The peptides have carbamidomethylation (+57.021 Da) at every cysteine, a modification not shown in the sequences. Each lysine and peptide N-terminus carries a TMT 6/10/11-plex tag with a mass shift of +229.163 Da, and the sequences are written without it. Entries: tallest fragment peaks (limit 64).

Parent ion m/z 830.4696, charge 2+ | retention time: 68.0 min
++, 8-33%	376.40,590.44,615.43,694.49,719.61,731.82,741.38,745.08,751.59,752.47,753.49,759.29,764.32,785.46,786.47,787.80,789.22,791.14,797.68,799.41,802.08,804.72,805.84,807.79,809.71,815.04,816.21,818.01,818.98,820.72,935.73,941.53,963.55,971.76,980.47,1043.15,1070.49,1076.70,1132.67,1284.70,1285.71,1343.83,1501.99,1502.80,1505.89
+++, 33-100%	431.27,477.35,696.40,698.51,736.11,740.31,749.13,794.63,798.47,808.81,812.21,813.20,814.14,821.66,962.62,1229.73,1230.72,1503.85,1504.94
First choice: SNPGLNEEITK, very high
PTMs: only the fixed ones
Elemental formula: C66[13C]8H124N16[15N]2O24
Calculated monoisotopic mass: 1658.9245 Da
Explained intensity: 32%
Backbone bonds with an ion: 8 of 10
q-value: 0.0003
Protein: DNA repair and recombination protein RAD54B (RAD54B, Q9Y620)
Location: 26-36
Protein's organism: Homo sapiens
Order not shown by the fragments: G4-L5, N6-E7
Annotation:
* 1229.73 = y9
* 821.66 = parent-H2O++
* 431.27 = b2
* 1230.72 = y9 iso1
* 962.62 = y6
* 477.35 = y2
* 698.51 = b5
* 1070.49 = b8
* 615.43 = y9++
* 376.40 = y1
* 719.61 = y4
* 1132.67 = y8
* 1343.83 = y10
* 590.44 = y3
* 963.55 = y6 iso1
* 941.53 = b7
* 1284.70 = b10
* 1285.71 = b10 iso1

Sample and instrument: The material is from Homo sapiens. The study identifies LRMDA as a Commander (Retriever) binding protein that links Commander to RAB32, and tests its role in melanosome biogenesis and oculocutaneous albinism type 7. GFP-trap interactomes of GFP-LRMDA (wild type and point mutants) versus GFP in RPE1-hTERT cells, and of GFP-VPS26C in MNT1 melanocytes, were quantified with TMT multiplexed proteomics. Conditions of this sample: material: GFP-trap pulldown from cultured cells; treatment: GFP-trap pull-down; method: TMT 10plex, high-pH fractionated, SPS-MS3, Proteome Discoverer result file. The digest was prepared with trypsin. Acquired with CID fragmentation. Fragment masses are of low resolution, good to about 0.5 m/z.